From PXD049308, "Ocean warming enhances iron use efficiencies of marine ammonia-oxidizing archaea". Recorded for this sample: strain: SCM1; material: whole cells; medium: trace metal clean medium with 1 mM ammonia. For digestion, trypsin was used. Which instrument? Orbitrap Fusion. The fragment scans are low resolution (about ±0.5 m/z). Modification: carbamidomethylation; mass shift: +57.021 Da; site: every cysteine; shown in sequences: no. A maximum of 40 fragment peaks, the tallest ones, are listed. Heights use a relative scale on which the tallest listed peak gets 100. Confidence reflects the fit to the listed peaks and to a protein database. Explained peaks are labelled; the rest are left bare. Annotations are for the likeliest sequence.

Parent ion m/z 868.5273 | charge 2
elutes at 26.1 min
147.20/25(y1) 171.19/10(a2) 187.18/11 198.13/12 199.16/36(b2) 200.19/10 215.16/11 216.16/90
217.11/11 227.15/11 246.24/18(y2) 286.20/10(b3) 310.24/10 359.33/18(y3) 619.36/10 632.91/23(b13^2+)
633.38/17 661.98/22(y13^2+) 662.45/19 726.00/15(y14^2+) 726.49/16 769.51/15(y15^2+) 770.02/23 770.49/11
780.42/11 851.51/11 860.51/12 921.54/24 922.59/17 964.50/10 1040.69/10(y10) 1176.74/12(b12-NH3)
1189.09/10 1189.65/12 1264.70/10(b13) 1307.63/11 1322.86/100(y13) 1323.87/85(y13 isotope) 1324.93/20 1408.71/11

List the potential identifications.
{"VVSKPGQNGIVNAILVK": 0.99}

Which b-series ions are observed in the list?
b2, b3 and b13.

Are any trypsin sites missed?
Count: 0.

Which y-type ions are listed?
y1, y2, y3, y10, y13, y14 and y15.